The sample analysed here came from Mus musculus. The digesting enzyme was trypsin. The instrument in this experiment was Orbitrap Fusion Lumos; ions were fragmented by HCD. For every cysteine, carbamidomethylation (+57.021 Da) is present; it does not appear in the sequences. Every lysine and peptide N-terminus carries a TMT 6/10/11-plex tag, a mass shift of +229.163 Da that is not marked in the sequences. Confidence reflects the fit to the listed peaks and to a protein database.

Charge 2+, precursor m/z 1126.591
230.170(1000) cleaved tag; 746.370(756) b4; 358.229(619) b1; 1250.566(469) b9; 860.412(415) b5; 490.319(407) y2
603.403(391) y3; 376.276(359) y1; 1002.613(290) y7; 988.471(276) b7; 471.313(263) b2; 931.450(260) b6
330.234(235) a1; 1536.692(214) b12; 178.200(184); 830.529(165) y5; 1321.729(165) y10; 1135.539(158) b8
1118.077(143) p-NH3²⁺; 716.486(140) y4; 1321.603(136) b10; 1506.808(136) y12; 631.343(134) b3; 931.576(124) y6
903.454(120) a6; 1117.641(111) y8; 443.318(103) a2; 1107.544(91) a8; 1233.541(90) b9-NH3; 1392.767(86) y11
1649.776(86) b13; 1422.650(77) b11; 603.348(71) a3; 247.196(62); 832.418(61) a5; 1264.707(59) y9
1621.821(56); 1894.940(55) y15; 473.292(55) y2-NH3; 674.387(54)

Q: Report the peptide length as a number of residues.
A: Its length is 16 residues.

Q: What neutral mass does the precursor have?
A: The expression (m/z − 1.00728) × 2 evaluates to 2251.167 Da.

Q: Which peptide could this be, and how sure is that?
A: QLCDNAGFDATNILNK
Certainty: secure, 99%

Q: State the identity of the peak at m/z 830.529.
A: The ion at m/z 830.529 is y5, corresponding to the last 5 residues (NILNK), charge 1+.